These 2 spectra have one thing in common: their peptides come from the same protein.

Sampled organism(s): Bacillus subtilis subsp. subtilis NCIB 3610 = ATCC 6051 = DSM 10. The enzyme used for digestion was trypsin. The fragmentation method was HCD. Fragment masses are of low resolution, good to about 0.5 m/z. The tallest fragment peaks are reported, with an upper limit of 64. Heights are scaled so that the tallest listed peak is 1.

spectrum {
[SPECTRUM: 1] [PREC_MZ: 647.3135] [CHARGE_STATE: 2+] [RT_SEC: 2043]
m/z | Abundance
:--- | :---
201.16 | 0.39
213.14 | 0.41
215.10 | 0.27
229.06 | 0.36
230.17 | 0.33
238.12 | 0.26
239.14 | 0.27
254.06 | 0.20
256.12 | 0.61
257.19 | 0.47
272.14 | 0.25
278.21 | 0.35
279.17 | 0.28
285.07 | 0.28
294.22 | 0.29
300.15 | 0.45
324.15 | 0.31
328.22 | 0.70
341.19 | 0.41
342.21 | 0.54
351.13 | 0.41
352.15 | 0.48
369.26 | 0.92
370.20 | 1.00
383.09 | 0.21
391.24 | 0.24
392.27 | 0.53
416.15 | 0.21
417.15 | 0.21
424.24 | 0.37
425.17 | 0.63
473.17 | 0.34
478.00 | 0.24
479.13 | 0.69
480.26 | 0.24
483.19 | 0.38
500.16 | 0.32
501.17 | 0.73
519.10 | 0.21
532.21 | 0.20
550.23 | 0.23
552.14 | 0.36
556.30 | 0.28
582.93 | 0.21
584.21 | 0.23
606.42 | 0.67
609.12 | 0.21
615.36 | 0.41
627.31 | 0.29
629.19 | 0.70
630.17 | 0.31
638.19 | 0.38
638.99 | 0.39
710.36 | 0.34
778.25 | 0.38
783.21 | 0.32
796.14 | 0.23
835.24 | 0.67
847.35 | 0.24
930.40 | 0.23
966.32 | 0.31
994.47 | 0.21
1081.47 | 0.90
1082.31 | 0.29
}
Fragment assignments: y4 (552.14); y5(2+) +E (341.19); y6 +P (778.25); y7 +G (835.24); y8 +M (966.32); y9 +D (1081.47); b2 +LV (213.14); b3 +D (328.22); y2-H2O (272.14); a3 (300.15); precursor-H2O(2+) (638.19); y9 M+1 (1082.31)
Putative peptide: LVDMGPEYVDR, confident

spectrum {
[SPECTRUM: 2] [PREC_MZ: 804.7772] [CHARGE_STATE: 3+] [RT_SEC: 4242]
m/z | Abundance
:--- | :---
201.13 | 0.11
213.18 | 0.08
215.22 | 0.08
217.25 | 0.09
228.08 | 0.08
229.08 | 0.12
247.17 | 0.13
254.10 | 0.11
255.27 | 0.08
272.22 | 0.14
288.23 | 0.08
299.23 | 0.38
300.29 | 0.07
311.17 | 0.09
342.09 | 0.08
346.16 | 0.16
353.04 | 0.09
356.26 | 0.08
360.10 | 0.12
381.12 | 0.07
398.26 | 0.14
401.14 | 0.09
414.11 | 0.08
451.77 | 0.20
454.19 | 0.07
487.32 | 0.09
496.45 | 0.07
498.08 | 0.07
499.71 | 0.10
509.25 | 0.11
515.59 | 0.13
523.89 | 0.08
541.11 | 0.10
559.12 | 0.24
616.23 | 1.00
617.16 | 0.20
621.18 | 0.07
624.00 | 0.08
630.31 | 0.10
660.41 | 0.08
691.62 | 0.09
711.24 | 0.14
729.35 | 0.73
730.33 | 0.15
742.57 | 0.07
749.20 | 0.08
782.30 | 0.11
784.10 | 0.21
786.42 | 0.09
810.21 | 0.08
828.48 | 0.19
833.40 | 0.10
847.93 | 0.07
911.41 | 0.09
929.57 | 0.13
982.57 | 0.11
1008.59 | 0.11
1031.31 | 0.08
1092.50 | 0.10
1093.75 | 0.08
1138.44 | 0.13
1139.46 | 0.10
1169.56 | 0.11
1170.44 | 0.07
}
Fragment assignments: y2 +LR (288.23); y3 +L (401.14); y3(2+) (201.13); y5 +GT (559.12); y6 +G (616.23); y7 +L (729.35); y8 +V (828.48); y9 +T (929.57); b3 +ANL (299.23); b4 +V (398.26); b13(2+) (742.57); b4-NH3 (381.12); b14-H2O(2+) (784.10); b15-H2O(2+) (833.40); y10 or b10 (1092.50); y6 M+1 (617.16); y7 M+1 (730.33)
Putative peptide: ANLVSEVLHEDIYTVLGGTLLR, confident

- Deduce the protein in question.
  Choline transport ATP-binding protein OpuBA (opuBA, Q45460).

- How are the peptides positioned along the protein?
  LVDMGPEYVDR (121-131), ANLVSEVLHEDIYTVLGGTLLR (309-330).

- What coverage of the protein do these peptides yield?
  The protein has 381 residues and they cover 33 of them (9%).